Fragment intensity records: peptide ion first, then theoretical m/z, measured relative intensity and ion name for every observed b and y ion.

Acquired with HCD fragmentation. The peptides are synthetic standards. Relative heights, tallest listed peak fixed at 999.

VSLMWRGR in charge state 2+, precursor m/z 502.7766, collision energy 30
(175.119, 559)(y1)  (187.108, 490)(b2)  (232.140, 270)(y2)  (287.664, 40)(y4(2+))  (300.192, 240)(b3)  (353.184, 160)(y5(2+))  (388.242, 80)(y3)  (409.726, 569)(y6(2+))  (431.232, 70)(b4)  (453.242, 999)(y7(2+))
(574.321, 280)(y4)  (617.312, 40)(b5)  (705.361, 280)(y5)  (773.413, 110)(b6)  (818.445, 180)(y6)  (830.434, 160)(b7)  (905.477, 180)(y7)

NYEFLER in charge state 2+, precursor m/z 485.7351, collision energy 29
(175.119, 170)(y1)  (278.114, 170)(b2)  (304.162, 130)(y2)  (407.156, 110)(b3)  (417.246, 190)(y3)  (564.314, 749)(y4)  (693.357, 999)(y5)  (856.420, 110)(y6)

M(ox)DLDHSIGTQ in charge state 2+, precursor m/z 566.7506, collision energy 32
(147.076, 999)(y1)  (248.124, 170)(y2)  (263.070, 110)(b2)  (305.146, 70)(y3)  (358.139, 30)(b6(2+))  (376.154, 50)(b3)  (491.181, 30)(b4)  (493.716, 30)(b9(2+))  (628.240, 110)(b5)  (642.321, 20)(y6)
(715.272, 200)(b6)  (757.348, 40)(y7)  (828.356, 100)(b7)  (870.432, 30)(y8)  (885.377, 180)(b8)  (985.458, 20)(y9)  (986.425, 60)(b9)

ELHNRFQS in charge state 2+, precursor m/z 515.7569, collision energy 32
(106.050, 40)(y1)  (234.108, 50)(y2)  (380.193, 120)(b3)  (394.694, 999)(y6(2+))  (399.206, 150)(b6(2+))  (451.236, 110)(y7(2+))  (463.236, 160)(b7(2+))  (537.278, 130)(y4)  (651.321, 909)(y5)  (788.380, 599)(y6)

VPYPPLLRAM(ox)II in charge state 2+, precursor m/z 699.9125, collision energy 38
(132.102, 62)(y1)  (197.128, 796)(b2)  (245.186, 47)(y2)  (360.192, 94)(b3)  (457.245, 78)(b4)  (471.794, 281)(y8(2+))  (520.320, 859)(y9(2+))  (619.360, 62)(y5)  (732.444, 187)(y6)  (845.528, 219)(y7)
(942.581, 999)(y8)  (1039.633, 702)(y9)  (1202.697, 156)(y10)  (1299.749, 31)(y11)

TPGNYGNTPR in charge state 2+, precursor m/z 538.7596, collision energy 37
(175.119, 50)(y1)  (199.108, 120)(b2)  (256.129, 60)(b3)  (272.172, 160)(y2)  (370.172, 60)(b4)  (373.219, 80)(y3)  (487.262, 80)(y4)  (488.236, 350)(y9(2+))  (544.284, 579)(y5)  (704.300, 10)(b7)
(707.347, 390)(y6)  (821.390, 340)(y7)  (878.411, 999)(y8)  (975.464, 100)(y9)

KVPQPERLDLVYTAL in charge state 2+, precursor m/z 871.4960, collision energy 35
(132.102, 290)(y1)  (203.139, 644)(y2)  (228.171, 419)(b2)  (304.187, 226)(y3)  (453.282, 32)(b4)  (467.250, 161)(y4)  (532.298, 129)(b9(2+))  (588.840, 129)(b10(2+))  (638.375, 193)(b11(2+))  (719.906, 129)(b12(2+))
(757.914, 64)(y13(2+))  (770.430, 64)(b13(2+))  (805.949, 32)(b14(2+))  (1063.589, 322)(b9)  (1176.674, 193)(b10)  (1275.742, 226)(b11)  (1289.710, 999)(y11)  (1417.769, 64)(y12)  (1438.805, 64)(b12)  (1514.821, 451)(y13)

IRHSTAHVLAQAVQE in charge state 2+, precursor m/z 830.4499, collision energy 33
(148.060, 20)(y1)  (270.192, 50)(b2)  (276.119, 180)(y2)  (375.187, 70)(y3)  (402.217, 549)(b7(2+))  (446.225, 20)(y4)  (451.751, 619)(b8(2+))  (494.283, 80)(b4)  (508.293, 500)(b9(2+))  (543.812, 509)(b10(2+))
(574.283, 20)(y5)  (595.331, 30)(b5)  (607.841, 979)(b11(2+))  (643.360, 999)(b12(2+))  (666.368, 120)(b6)  (692.894, 150)(b13(2+))  (756.923, 100)(b14(2+))  (758.404, 30)(y7)  (803.427, 170)(b7)  (902.495, 290)(b8)
(994.532, 20)(y9)  (1015.580, 230)(b9)  (1086.617, 190)(b10)  (1214.675, 70)(b11)  (1285.712, 90)(b12)  (1384.781, 90)(b13)

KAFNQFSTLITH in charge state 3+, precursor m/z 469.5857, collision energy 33
(129.066, 20)(y2(2+))  (156.077, 999)(y1)  (200.139, 50)(b2)  (242.150, 30)(y4(2+))  (257.124, 619)(y2)  (295.158, 30)(b5(2+))  (347.208, 80)(b3)  (370.208, 240)(y3)  (412.208, 10)(b7(2+))  (461.251, 70)(b4)
(483.293, 140)(y4)  (584.340, 130)(y5)  (589.309, 210)(b5)  (671.372, 150)(y6)  (736.378, 40)(b6)  (818.441, 20)(y7)